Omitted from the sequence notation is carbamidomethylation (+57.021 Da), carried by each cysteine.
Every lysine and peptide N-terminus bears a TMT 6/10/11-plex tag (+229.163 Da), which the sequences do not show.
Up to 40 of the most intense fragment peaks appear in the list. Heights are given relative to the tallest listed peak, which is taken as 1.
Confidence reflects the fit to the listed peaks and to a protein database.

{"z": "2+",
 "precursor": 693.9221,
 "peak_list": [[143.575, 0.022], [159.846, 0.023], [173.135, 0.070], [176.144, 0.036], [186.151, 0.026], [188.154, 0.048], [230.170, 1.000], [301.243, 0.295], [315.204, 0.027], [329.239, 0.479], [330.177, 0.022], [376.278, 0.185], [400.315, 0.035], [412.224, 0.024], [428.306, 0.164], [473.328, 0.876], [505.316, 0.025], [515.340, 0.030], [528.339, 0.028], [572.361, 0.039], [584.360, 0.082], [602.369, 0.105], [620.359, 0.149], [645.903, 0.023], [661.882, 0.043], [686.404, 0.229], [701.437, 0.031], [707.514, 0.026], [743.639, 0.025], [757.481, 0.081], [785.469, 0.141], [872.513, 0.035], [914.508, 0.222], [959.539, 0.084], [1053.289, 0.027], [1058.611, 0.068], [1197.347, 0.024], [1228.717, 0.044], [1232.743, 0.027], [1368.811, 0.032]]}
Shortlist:
1) VVSGNVEPK	0.99
Modified residues: only the fixed ones
Precursor mass error: +0.9 ppm
Protein match: Nucleosome-remodeling factor subunit BPTF (BPTF, Q12830)
Species: Homo sapiens
Precursor neutral mass: 1385.830 Da
Ions assigned:
whole tag: 230.17
a1: 301.24
b1: 329.24
y1: 376.28
a2: 400.32
b2: 428.31
y2: 473.33
b3: 515.34
b4: 572.36
y3-H2O: 584.36
y3: 602.37
b5: 686.40
y4: 701.44
a6: 757.48
b6: 785.47
y6: 872.51
b7: 914.51
y7: 959.54
y8: 1058.61

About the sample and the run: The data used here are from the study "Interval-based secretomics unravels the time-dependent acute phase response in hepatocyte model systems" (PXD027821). The sample was taken from Homo sapiens. Recorded for this sample: material: secretome (cell culture supernatant). The digest was prepared with trypsin. The mass spectrometer used for acquisition was Q Exactive.